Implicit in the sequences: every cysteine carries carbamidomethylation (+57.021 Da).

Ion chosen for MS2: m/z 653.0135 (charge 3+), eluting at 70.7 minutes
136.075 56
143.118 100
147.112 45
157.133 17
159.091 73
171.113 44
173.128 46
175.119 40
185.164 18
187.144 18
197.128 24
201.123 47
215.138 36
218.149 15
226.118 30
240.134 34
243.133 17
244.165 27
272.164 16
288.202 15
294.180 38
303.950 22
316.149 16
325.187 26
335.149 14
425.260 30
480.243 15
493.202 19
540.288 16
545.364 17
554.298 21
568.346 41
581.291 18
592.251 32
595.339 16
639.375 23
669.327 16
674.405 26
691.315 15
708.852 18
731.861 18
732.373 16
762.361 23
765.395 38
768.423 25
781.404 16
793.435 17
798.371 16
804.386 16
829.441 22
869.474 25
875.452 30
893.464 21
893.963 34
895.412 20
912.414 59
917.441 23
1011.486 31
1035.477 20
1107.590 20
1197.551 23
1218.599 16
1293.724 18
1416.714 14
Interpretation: no reliable match

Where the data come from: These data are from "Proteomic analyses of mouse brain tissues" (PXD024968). Material from Mus musculus was analysed. Cleaved with trypsin. The instrument was Q Exactive HF, and the fragmentation method was HCD.